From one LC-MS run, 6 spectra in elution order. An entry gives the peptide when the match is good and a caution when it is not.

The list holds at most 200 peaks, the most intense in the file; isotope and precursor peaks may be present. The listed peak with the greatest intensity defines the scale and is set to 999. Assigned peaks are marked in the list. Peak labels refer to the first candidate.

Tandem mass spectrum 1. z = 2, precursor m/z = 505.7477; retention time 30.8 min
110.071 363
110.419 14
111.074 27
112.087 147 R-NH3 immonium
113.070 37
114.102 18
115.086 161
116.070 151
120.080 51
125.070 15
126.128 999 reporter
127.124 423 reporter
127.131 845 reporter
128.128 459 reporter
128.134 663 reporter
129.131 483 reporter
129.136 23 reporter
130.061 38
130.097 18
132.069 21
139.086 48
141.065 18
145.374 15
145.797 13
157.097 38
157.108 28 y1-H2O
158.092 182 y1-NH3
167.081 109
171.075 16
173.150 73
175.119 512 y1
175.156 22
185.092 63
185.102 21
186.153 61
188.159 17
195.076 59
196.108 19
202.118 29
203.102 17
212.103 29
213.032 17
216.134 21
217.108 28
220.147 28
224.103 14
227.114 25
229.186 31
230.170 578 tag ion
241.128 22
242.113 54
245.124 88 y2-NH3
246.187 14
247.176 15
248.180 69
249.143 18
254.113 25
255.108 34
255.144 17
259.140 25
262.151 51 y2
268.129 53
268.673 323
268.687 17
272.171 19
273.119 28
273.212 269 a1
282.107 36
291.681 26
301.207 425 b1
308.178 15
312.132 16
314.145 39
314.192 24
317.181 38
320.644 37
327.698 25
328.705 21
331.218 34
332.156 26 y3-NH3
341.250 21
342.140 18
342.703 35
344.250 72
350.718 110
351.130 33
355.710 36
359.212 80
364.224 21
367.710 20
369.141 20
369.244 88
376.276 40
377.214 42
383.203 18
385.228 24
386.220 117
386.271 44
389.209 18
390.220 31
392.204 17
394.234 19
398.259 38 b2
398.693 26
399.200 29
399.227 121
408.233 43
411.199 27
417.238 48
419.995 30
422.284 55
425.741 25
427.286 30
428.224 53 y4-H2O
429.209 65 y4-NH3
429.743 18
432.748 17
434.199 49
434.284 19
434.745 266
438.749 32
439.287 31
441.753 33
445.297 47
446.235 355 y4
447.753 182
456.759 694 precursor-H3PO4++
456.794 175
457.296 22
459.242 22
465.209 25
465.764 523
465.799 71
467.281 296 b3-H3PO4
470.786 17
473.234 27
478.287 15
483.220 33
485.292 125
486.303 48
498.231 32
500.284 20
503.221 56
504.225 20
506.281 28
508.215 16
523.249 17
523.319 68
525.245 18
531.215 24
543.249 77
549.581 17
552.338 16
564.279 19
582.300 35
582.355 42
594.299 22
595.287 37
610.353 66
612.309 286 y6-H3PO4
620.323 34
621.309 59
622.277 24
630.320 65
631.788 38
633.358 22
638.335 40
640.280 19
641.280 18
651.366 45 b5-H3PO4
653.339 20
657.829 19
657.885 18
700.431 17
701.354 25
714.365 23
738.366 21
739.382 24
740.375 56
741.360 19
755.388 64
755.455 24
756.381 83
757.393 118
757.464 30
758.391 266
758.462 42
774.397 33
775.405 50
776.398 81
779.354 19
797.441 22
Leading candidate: [TMT6plex]-APS[Phospho]PSSR (0.98)
Mods: a TMT 6/10/11-plex tag on the N-terminus and phosphorylation on S3
Monoisotopic mass: 1009.4797 Da
Cleavages seen: 5 of 6

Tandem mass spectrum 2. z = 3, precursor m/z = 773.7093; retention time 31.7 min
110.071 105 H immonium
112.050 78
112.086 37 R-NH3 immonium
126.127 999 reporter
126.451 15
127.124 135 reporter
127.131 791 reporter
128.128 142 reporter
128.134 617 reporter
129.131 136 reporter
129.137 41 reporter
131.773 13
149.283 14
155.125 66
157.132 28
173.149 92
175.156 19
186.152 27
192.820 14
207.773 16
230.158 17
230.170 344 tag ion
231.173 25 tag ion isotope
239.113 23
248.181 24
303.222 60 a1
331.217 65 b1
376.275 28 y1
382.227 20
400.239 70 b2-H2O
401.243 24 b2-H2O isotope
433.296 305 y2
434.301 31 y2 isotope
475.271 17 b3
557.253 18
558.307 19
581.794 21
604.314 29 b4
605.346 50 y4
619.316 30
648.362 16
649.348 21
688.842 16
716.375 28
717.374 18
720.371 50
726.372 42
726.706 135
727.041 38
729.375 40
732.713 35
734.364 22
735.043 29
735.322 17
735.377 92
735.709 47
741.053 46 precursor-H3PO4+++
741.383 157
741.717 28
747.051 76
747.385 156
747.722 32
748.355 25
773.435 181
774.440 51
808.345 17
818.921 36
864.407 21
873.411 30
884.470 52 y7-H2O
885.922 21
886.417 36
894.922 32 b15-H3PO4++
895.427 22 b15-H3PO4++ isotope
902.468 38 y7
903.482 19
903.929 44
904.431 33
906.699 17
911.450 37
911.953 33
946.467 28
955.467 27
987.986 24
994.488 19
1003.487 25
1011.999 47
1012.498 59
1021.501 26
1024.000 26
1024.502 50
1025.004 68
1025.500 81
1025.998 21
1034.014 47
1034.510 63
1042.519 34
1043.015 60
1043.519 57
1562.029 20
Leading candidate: [TMT6plex]-TSGET[Phospho]THTHREPAGDGK[TMT6plex] (0.50); else [TMT6plex]-TSGETT[Phospho]HTHREPAGDGK[TMT6plex] (0.35); else [TMT6plex]-TSGETTHT[Phospho]HREPAGDGK[TMT6plex] (0.10)
Same sequence; the site is what is uncertain.

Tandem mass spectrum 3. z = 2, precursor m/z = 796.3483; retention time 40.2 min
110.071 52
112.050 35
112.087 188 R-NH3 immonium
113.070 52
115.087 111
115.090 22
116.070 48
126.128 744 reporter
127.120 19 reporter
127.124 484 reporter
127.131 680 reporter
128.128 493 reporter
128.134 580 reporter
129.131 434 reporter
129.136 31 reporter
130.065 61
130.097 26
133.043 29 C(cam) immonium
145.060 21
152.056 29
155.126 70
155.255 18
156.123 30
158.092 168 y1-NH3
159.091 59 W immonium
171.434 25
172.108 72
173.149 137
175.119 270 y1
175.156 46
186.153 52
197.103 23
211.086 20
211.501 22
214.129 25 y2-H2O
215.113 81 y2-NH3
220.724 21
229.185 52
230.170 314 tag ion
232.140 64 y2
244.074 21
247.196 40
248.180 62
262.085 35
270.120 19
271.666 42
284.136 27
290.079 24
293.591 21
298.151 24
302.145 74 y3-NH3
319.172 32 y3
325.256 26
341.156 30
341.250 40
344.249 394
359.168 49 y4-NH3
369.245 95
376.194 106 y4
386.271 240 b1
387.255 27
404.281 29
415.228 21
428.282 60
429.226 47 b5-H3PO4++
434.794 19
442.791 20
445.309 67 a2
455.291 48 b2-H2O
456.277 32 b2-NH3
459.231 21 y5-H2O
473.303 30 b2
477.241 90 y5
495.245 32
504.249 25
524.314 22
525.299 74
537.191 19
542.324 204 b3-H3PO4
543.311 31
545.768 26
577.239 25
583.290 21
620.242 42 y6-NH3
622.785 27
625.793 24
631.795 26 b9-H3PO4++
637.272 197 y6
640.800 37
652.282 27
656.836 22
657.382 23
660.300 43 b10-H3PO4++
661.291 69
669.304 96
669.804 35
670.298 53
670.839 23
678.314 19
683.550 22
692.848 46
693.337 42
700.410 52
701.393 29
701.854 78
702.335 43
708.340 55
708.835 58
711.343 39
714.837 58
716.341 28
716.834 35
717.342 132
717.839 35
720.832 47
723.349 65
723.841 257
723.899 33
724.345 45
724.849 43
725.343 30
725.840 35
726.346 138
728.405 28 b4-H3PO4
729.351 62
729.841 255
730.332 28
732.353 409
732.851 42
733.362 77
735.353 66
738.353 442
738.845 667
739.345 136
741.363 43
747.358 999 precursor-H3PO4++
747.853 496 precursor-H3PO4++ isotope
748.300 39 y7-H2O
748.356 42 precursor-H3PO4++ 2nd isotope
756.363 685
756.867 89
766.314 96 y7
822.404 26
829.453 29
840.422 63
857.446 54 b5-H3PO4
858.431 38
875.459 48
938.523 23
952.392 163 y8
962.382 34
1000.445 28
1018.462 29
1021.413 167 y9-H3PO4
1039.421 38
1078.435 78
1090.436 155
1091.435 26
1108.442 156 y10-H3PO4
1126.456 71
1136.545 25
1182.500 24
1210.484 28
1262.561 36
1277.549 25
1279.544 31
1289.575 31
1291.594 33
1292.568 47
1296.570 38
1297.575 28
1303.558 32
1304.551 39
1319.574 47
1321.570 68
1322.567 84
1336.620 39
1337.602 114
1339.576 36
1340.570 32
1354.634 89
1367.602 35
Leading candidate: [TMT6plex]-RSS[Phospho]WEC[Carbamidomethyl]TGSGR (0.85); else [TMT6plex]-RS[Phospho]SWEC[Carbamidomethyl]TGSGR (0.10)
Same sequence; the site is what is uncertain.
Mods: a TMT 6/10/11-plex tag on the N-terminus, phosphorylation on S3 and carbamidomethylation on C6
Monoisotopic mass: 1590.6813 Da
Cleavages seen: 10 of 10

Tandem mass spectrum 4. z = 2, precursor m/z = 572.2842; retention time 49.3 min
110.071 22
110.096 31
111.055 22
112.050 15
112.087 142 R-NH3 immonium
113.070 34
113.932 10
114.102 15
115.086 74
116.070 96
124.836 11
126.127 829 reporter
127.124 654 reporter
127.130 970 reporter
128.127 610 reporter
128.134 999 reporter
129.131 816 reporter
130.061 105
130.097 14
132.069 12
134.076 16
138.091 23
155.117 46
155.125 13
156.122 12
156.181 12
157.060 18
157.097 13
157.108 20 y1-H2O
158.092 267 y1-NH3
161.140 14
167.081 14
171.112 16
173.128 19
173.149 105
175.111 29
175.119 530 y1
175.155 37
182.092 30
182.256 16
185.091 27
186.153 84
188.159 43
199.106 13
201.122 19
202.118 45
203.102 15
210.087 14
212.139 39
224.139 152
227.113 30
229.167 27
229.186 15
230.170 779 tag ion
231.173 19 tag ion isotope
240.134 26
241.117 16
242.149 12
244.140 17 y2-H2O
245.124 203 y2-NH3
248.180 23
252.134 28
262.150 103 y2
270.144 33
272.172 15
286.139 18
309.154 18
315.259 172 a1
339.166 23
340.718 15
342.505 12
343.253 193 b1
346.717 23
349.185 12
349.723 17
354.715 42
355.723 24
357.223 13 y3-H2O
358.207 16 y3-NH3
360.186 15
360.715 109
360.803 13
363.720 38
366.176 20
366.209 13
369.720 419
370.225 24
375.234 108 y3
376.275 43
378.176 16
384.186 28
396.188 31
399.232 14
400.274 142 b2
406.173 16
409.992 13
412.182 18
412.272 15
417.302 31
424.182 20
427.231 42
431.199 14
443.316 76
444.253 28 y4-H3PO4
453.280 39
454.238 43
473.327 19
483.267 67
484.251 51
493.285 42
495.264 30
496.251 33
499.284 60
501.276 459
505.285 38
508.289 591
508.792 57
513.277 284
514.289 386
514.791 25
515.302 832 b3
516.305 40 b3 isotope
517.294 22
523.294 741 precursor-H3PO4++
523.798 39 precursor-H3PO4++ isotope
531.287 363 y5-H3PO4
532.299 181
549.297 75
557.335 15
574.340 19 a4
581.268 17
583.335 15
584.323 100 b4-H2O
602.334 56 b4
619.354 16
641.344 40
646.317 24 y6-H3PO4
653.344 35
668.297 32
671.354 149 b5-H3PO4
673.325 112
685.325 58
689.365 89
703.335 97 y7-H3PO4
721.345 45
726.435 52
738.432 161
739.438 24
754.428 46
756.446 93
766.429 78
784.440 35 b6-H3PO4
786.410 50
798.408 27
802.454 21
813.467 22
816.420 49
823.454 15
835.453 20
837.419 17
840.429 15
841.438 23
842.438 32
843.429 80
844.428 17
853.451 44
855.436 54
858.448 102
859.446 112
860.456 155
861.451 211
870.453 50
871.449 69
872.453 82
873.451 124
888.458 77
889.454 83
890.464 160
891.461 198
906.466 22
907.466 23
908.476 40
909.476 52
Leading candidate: [TMT6plex]-LGDSS[Phospho]LSR (0.95)
Mods: a TMT 6/10/11-plex tag on the N-terminus and phosphorylation on S5
Monoisotopic mass: 1142.5536 Da
Cleavages seen: 7 of 7

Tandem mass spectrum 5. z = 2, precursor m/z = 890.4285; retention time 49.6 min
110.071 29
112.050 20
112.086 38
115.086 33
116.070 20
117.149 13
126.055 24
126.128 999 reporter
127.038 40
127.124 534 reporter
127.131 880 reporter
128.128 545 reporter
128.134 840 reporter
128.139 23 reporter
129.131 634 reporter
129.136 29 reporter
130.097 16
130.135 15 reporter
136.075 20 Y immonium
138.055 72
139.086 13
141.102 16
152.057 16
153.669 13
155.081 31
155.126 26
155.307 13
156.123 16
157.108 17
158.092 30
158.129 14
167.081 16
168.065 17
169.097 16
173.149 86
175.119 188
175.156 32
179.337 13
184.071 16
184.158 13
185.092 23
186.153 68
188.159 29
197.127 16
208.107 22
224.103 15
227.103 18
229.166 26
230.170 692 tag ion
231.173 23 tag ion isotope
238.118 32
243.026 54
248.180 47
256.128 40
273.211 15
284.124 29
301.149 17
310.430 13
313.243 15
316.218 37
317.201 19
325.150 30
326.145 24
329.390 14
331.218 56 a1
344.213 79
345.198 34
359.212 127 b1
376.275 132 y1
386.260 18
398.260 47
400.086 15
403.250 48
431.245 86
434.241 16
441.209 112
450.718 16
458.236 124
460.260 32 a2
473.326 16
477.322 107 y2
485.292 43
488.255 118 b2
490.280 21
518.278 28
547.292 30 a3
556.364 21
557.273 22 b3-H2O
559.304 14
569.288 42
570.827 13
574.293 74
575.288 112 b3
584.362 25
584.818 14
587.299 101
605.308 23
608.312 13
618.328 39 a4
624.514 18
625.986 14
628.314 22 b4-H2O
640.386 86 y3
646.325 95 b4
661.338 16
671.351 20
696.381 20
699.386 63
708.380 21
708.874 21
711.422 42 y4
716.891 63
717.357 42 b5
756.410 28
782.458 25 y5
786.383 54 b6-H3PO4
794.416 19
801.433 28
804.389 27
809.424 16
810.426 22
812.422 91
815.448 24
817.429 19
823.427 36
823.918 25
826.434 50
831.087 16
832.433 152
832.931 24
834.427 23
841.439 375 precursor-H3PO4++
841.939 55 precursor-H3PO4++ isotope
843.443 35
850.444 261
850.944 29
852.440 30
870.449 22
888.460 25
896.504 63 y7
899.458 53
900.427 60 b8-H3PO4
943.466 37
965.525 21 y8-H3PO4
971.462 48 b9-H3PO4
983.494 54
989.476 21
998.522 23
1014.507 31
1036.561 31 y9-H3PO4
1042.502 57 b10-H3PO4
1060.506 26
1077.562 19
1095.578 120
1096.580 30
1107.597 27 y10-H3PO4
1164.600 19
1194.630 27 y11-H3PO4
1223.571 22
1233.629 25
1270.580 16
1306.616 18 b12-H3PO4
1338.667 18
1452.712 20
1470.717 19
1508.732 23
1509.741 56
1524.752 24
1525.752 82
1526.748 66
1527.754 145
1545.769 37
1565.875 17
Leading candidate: [TMT6plex]-EESAAS[Phospho]GGAAYTK[TMT6plex] (0.99)
Mods: a TMT 6/10/11-plex tag on the N-terminus, phosphorylation on S6 and a TMT 6/10/11-plex tag on K13
Monoisotopic mass: 1778.8494 Da
Cleavages seen: 11 of 12

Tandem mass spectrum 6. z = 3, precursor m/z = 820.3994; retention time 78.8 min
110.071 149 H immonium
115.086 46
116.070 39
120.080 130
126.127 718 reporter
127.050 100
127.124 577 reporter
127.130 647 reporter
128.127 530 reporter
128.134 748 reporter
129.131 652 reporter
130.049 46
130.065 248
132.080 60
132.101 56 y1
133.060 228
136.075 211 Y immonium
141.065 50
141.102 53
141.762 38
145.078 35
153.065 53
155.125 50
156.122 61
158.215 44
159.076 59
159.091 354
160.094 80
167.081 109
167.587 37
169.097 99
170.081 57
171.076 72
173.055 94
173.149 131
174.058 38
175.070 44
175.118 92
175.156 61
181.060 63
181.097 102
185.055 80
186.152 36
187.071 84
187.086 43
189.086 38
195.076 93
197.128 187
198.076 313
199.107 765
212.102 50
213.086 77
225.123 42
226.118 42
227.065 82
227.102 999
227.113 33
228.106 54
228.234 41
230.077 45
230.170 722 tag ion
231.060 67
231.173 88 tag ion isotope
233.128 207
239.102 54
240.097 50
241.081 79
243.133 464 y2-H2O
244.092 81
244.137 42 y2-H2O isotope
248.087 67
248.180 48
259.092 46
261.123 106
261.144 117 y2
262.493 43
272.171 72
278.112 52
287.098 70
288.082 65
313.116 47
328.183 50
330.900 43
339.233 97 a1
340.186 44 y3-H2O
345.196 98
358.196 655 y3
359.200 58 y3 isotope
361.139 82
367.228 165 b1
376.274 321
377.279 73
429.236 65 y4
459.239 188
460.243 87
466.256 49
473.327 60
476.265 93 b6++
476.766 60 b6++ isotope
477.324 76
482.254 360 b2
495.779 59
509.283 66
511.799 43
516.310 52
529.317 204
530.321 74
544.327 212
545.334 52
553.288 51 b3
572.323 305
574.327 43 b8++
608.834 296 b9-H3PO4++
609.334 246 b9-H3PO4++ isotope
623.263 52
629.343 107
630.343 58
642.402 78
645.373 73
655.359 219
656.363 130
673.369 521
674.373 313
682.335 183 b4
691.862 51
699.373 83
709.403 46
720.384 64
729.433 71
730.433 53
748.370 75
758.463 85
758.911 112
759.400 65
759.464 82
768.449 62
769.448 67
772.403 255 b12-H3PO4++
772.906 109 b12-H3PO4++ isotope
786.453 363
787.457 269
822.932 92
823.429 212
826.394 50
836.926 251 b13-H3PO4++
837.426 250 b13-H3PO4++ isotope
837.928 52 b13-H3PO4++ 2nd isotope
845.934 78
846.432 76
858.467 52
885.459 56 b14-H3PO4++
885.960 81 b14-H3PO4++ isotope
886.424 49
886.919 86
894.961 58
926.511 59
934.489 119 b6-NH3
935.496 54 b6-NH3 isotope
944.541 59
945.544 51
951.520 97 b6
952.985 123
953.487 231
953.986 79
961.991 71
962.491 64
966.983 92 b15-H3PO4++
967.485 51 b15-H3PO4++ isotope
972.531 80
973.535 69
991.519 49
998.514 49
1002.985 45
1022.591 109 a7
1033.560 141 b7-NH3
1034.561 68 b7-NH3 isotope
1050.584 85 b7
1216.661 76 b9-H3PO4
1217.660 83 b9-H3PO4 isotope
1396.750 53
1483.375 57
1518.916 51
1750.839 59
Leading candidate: [TMT6plex]-HDAELRVPS[Phospho]PTEEPYAPEL (0.90)
Mods: a TMT 6/10/11-plex tag on the N-terminus and phosphorylation on S9
Monoisotopic mass: 2458.1620 Da
Cleavages seen: 11 of 18

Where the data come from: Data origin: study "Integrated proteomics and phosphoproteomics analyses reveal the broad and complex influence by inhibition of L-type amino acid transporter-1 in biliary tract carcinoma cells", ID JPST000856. Organism of origin: Homo sapiens. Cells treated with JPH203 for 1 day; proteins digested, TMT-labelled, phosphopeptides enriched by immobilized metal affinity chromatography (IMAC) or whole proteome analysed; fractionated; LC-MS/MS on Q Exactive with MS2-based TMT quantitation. Recorded for this sample: strain: HuCCT1; material: biliary tract cancer cells; extract: IMAC phosphopeptide enrichment. Digestion of the proteins employed trypsin. MS instrument: Q Exactive.